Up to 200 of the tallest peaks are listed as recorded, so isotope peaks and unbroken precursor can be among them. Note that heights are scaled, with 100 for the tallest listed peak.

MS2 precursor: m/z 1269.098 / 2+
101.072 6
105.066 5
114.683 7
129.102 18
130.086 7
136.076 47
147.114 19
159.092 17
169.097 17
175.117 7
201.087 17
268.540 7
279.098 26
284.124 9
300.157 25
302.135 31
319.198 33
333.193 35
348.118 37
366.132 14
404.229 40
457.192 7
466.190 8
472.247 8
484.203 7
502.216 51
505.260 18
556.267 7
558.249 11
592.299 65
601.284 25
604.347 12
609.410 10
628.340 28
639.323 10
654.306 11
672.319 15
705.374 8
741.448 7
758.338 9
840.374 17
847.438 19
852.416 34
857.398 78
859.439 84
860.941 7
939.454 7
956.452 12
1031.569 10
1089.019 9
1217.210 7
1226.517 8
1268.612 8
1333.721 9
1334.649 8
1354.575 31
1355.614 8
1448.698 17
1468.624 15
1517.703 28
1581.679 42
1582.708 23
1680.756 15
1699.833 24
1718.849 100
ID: AEVSDVANAVLNGADC[+57.0215]VM[+15.9949]LSGETAK [0.99]
Mods: carbamidomethylation on C16 and oxidation on M18
Elemental formula: C103H173N29O41S2
Calculated mass: 2536.1785 Da
Intensity explained: 41%
Bonds covered: 16 of 24
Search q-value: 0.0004
Peak labels:
  129.102 y1-H2O
  130.086 y1-NH3
  147.114 y1
  201.087 b2
  284.124 VSD-H2O internal
  300.157 b3
  302.135 VSD internal
  319.198 y3
  484.203 b5-H2O
  502.216 b5
  505.260 y5
  592.299 y6
  601.284 b6
  654.306 b7-H2O
  672.319 b7
  705.374 y7
  840.374 b9-NH3
  852.416 y8
  857.398 b9
  939.454 b10-NH3
  956.452 b10
  1226.517 y11
  1354.575 y13
  1468.624 y14

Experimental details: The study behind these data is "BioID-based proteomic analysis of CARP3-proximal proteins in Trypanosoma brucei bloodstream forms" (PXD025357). Source organism: Trypanosoma brucei. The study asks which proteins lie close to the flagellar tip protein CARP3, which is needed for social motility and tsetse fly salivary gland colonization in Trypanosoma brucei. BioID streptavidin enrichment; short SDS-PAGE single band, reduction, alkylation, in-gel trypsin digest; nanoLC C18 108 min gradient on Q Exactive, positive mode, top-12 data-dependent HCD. The sample: material: cells; time: bloodstream form. Protease used: trypsin. Measured on Q Exactive. Processing: isotope clusters collapsed and converted to charge 1; other peaks left as measured.